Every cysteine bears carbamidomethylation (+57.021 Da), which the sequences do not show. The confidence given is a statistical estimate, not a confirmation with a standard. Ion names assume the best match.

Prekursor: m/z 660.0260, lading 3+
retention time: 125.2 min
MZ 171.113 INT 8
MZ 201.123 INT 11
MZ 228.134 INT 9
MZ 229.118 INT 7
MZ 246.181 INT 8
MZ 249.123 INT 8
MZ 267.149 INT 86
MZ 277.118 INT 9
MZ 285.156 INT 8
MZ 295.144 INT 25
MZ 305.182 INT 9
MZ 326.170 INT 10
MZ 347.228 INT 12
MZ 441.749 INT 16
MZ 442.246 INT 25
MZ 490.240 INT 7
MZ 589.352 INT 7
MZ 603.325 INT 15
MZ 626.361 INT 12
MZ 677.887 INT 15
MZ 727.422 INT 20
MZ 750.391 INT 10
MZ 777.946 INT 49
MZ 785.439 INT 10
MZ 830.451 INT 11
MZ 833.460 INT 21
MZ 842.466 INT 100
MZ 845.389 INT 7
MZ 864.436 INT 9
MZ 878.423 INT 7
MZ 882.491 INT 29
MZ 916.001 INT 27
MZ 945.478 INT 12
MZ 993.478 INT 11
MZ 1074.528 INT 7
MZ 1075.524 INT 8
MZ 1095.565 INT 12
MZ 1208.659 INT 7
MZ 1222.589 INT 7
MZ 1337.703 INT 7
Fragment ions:
171.113,int(GL)
201.123,int(TV)
246.181,y2
249.123,int(FE-CO)
267.149,a2
277.118,int(FE)
295.144,b2
347.228,y3
589.352,y5
677.887,y12^2
727.422,y13^2
777.946,y14^2
833.460,y15-H2O^2
842.466,y15^2
916.001,y16^2
Best hit: FFETVNRPEGLVLETVK
Posterior probability: 0.99
Modifications: none | Formula: C91H144N22O27 | Mass error: -0.5 ppm | Explained intensity: 60% | Bonds covered: 8 of 16

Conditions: organism=Aquifex aeolicus. Sample conditions: strain: VF5; material: cells; medium: SME mineral medium with thiosulfate under H2/CO2; time: late exponential phase; extract: total protein extract (5% SDS), S-Trap digestion. The sample was digested using trypsin. Tandem mass spectra were obtained on Q Exactive by means of HCD fragmentation.